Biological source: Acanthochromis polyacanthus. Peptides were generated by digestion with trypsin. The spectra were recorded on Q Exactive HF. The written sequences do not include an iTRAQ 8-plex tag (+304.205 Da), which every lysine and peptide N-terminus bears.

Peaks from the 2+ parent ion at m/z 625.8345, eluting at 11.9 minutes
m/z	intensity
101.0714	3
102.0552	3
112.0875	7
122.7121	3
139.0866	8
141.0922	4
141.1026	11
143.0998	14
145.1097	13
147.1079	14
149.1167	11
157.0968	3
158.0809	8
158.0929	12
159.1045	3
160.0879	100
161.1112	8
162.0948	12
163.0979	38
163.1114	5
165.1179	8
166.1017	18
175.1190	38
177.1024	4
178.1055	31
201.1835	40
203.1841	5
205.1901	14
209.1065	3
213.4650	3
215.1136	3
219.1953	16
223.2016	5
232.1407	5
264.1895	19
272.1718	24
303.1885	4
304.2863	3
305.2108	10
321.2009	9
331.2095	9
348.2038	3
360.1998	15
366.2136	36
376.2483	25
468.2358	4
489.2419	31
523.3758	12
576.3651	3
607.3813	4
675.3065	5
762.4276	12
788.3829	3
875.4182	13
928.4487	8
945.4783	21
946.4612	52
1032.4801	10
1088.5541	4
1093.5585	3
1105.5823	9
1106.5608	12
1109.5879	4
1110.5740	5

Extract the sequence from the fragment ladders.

Neutral mass 1249.654 Da (precursor m/z 625.8345, 2+).

Series: y; read from: C-terminus; start: water plus a proton (19.018):
y1 175.1190: +156.1012 = R
y2 232.1407: +57.0217 = G
y3 360.1998: +128.0591 = Q
y4 489.2419: +129.0421 = E
y? 675.3065: +186.0646 = tentatively W, or A + D, or E + G, order unknown
y? 788.3829: +113.0764 = L/I
y? 875.4182: +87.0353 = S
From: last y ion; to: whole peptide (MH+); difference: 375.24 = A with the terminal +304.21

For the b series, read from the N-terminus and start from a proton (1.007):
b1 376.2483: +375.2410 = A with the terminal +304.21
b3 576.3651: +200.1168 = tentatively L/I + S, or T + V, order unknown
b? 762.4276: +186.0625 = tentatively W, or A + D, or E + G, order unknown

Partial sequence: ASL[186.0625]EQGR. L = Leu or Ile.

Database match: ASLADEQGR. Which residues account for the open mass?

AD accounts for the 186.0625 gap (calc. 186.064).
The whole peptide comes to 1249.657 Da, against 1249.654 measured.

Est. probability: 99%
Ions assigned: 175.1190 y1; 232.1407 y2; 360.1998 y3; 489.2419 y4; 675.3065 y6; 788.3829 y7; 875.4182 y8; 376.2483 b1; 576.3651 b3; 762.4276 b5; 158.0929 y1-NH3; 215.1136 y2-NH3; 101.0714 Q immonium; 102.0552 E immonium; 112.0875 R-NH3 immonium; 305.2108 tag ion